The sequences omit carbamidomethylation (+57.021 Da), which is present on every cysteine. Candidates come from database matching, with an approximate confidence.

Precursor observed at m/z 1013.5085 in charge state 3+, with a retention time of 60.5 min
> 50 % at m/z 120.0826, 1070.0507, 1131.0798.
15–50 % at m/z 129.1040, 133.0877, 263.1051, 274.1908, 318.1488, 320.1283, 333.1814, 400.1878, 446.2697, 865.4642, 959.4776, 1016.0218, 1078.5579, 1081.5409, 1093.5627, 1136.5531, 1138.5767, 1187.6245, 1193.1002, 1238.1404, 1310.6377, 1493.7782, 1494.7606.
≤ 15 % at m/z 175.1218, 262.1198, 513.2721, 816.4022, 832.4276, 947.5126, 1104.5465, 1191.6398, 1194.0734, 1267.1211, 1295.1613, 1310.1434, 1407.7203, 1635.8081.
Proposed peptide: STFNNTIVMITDAHGNAISWSSAGALGFR
Confidence: 0.90
Mass error: +10.5 ppm | Bonds covered: 11 of 28 | Measured neutral mass: 3037.504 Da | Order not shown by the fragments: S1-N4, T11-H14, G15-I18, S19-W20, S21-F28
Matched peaks: 120.0826 [Imm-F], 175.1218 [y1], 318.1488 [b3-H2O], 865.4642 [y9], 959.4776 [y19++], 1016.0218 [y20++], 1081.5409 [y21++], 1104.5465 [b10-NH3], 1131.0798 [y22++], 1138.5767 [y11], 1187.6245 [y23++], 1238.1404 [y24++], 1295.1613 [y25++], 1493.7782 [y15]
Probably co-isolated: TASGTISSEIMEATTVIGEK [z=2] - 333.1814 [y3], 446.2697 [y4], 947.5126 [y9], 1078.5579 [y10], 1191.6398 [y11], 1407.7203 [y13], 1494.7606 [y14]

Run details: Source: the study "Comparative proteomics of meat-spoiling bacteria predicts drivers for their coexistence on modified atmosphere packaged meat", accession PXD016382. Recorded for this sample: material: bacterial cells; medium: meat simulation medium; time: exponential growth phase. Digestion was done with trypsin. Instrument: Q Exactive HF-X, HCD.